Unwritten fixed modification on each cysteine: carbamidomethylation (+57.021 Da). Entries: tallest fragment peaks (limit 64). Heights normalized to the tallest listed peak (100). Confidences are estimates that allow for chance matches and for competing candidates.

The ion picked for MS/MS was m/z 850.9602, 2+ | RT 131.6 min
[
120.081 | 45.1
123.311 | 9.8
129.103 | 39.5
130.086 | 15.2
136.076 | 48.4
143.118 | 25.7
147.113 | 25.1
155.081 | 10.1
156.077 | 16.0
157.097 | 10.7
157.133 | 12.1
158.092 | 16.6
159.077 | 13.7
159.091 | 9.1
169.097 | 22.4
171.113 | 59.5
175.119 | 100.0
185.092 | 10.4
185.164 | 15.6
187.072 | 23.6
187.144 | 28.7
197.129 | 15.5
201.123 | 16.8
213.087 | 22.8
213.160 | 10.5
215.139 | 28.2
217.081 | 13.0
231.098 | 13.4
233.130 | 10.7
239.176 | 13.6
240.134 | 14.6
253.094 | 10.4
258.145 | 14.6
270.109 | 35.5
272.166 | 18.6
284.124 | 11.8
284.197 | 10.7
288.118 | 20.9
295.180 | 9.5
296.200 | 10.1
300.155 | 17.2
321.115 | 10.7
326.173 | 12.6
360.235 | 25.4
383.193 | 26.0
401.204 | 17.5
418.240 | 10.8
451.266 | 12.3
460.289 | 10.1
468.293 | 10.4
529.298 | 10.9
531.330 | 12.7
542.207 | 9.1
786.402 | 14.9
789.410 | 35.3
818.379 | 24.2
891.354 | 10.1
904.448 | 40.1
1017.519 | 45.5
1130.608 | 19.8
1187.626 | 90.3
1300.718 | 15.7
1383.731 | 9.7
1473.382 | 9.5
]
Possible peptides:
1) LGETLGLLDEELRDK	firm, 99%
Calculated mass: 1699.8992 Da; Precursor error: +3.9 ppm; Explained intensity: 44%; Backbone bonds with an ion: 11 of 14; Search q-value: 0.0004; Precursor neutral mass: 1699.906 Da; Stretches of unproven order: L1-G2, R13-D14
Fragment ions:
y10+ 1187.626
b2+ 171.113
y8+ 1017.519
y7+ 904.448
y1-H2O+ 129.103
int. GET-H2O 270.109
y6+ 789.410
b4-H2O+ 383.193
a2+ 143.118
y1+ 147.113
int. GET 288.118
y9+ 1130.608
a3+ 272.166
b4+ 401.204
b3+ 300.155
y11+ 1300.718
y1-NH3+ 130.086
y4+ 531.330
y3+ 418.240
int. LGL 284.197
y12-H2O+ 1383.731

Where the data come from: Species: Chlamydomonas reinhardtii. Experimental condition: strain: M32; genotype: wild type; material: isolated cilia. Protease: trypsin. Acquisition details: instrument Q Exactive HF, fragmentation HCD.